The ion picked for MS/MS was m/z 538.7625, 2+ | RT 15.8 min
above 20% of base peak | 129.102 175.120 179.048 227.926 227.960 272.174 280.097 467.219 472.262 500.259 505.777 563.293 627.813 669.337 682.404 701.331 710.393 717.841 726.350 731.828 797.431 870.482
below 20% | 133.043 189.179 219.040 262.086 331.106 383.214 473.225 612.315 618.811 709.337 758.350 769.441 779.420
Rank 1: RTNQPLSTC(cam) (0.99)
Modifications: carbamidomethylation on C9
Molecular formula: C42H73N15O16S
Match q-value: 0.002
Protein match: Histidine--tRNA ligase, cytoplasmic (Hars1, Q61035)
Protein's organism: Mus musculus
Fragment annotation: 500.259 = b4, 179.048 = y1, 710.393 = b6, 682.404 = a6, 280.097 = y2, 797.431 = b7, 472.262 = a4, 779.420 = b7-H2O, 133.043 = immonium C(cam), 262.086 = y2-H2O

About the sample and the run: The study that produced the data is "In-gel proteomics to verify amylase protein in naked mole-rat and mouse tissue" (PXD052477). Species listed for the study: Mus musculus and Heterocephalus glaber. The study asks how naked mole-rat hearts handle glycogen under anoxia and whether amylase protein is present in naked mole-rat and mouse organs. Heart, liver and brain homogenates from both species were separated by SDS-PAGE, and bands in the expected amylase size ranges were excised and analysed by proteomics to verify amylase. Sample conditions: extract: in-gel tryptic digest. The digest was prepared with trypsin. Instrument: Orbitrap Exploris 480, HCD.